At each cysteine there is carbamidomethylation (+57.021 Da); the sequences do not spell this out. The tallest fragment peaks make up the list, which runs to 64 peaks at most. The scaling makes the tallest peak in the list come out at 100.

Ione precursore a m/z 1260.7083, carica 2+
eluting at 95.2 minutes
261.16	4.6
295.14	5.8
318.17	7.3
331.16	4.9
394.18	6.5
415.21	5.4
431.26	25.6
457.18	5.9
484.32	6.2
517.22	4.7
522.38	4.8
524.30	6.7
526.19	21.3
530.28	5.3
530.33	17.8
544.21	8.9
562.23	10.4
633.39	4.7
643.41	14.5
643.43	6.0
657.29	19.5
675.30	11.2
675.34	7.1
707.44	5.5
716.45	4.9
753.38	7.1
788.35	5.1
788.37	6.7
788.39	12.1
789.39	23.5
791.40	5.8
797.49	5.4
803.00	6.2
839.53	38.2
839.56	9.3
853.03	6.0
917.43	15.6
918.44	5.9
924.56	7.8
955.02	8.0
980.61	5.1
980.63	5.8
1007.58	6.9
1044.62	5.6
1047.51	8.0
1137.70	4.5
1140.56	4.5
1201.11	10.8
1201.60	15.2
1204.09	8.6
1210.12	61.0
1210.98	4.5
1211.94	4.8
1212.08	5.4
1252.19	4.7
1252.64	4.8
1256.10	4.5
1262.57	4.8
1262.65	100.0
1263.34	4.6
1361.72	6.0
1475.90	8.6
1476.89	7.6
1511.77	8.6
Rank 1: (-17.03)-QEFSSLLEKPQLQGIPVLVLGNK
Probability: 99%
Mods: cyclisation to pyroglutamate on the N-terminus
Chemical formula: C116H190N28O34
Precursor error: +0.8 ppm
Observed mass: 2519.402 Da
Order not fixed by the main ion series: Q1-L6, P10-L12, G14-I15, P16-V17, N22-K23
Labelled peaks: y2 at 261.16, y3 at 318.17, y4 at 431.26, b4-H2O at 457.18, y5 at 530.33, b5-H2O at 544.21, y6 at 643.41, b6-H2O at 657.29, b6 at 675.30, b7 at 788.39, y8 at 839.53, b8 at 917.43, y11 at 1137.70, prec-NH3(2+) at 1252.19, b11-H2O at 1252.64, y14 at 1475.90, b13 at 1511.77

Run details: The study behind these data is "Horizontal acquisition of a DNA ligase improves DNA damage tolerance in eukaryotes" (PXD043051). Material from Adineta vaga was analysed. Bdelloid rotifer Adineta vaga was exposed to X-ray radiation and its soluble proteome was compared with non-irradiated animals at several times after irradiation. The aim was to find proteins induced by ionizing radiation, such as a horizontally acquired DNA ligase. Conditions of this sample: material: whole animal soluble protein extract. Protein digestion was performed with trypsin. The measurements were made on timsTOF Pro.